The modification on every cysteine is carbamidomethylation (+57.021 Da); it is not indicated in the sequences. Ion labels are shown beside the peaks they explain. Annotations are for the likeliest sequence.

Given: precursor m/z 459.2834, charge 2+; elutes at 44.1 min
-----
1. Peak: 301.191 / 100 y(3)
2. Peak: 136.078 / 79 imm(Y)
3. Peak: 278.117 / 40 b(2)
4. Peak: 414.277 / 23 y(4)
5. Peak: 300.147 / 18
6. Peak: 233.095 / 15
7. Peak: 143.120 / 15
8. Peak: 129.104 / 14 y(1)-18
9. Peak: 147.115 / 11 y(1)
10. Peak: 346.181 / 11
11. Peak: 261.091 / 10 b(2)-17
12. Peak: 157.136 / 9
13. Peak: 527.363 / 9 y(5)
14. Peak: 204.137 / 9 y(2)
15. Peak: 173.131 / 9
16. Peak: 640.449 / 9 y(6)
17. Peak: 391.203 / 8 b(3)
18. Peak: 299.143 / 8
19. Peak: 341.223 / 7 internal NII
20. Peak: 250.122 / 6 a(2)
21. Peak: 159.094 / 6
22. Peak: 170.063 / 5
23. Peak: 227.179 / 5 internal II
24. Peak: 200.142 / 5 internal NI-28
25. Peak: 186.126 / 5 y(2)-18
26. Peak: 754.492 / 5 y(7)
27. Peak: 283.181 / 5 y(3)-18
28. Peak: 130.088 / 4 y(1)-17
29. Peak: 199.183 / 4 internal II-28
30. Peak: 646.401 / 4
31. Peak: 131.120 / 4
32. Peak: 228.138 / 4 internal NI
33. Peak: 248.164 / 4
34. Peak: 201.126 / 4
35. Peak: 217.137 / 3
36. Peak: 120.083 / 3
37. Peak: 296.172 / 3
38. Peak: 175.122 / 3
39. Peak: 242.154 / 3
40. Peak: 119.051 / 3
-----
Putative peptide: YNIIIPGK
Confidence: very strong
Formula: C44H72N10O11
Monoisotopic mass: 916.5382 Da
Precursor error: +15.3 ppm
Share of listed intensity explained: 73%
Cleavages seen: 7 of 7
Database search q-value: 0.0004
Order not fixed by the main ion series: none

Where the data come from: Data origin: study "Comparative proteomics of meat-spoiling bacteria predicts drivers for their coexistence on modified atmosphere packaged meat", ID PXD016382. Sample conditions: material: bacterial cells; medium: meat simulation medium; time: exponential growth phase. Protein cleavage by trypsin. Acquired on Q Exactive HF-X with HCD.